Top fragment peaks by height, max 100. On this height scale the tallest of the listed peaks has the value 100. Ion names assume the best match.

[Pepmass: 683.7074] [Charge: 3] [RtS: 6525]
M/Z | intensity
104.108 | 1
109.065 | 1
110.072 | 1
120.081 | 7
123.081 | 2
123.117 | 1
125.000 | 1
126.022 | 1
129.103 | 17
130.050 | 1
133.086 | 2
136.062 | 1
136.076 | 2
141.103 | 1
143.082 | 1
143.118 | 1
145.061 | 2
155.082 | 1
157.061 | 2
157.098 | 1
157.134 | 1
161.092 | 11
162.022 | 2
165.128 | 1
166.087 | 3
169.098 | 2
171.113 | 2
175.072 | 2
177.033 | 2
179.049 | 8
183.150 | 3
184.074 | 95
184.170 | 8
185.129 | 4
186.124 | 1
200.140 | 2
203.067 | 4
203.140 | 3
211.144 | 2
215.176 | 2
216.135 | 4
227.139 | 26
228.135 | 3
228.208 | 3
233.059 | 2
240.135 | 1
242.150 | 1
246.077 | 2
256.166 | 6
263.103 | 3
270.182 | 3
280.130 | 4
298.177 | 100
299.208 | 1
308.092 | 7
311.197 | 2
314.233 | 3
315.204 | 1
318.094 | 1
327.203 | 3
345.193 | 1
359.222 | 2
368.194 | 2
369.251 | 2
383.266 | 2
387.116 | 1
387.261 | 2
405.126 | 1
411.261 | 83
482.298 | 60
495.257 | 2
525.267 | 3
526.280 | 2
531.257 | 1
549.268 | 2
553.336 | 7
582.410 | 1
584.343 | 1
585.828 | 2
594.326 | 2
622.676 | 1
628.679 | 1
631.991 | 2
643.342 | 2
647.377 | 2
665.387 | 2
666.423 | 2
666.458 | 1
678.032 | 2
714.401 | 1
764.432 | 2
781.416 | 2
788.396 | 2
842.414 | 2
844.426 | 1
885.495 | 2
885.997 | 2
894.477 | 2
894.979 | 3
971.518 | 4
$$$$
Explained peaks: 166.09 = y(1), 280.13 = y(2), 495.26 = y(4), 594.33 = y(5), 764.43 = y(7), 203.07 = b(2), 318.09 = b(3), 405.13 = b(4), 971.52 = b(9), 585.83 = b(11)++, 643.34 = b(12)++, 885.50 = b(17)++, 263.10 = y(2)-NH3, 387.12 = b(4)-H2O, 175.07 = a(2), 678.03 = parent-NH3+++, 120.08 = imm(F), 886.00 = b(17)++ M+1
Best hit: SDDSILRLAKADGIVSKNF [high, 90%]
Modified residues: none
Chemical formula: C89H149N25O30
Calculated mass: 2048.0902 Da
Explained intensity: 8%
Bond coverage: 10 of 18
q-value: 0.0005

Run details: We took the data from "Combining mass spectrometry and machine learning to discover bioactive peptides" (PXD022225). Sample species: Mus musculus. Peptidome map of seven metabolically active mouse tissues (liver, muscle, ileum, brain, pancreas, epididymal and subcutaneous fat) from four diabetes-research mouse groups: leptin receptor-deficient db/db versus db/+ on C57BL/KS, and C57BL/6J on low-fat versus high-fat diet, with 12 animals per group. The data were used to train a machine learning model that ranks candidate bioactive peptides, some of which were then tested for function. Recorded for this sample: material: liver; strain: C57BL/KS; genotype: Lepr db/+; health: lean control; time: age 15 weeks. The analysis was done without digesting the sample with a protease. Fragmented by HCD.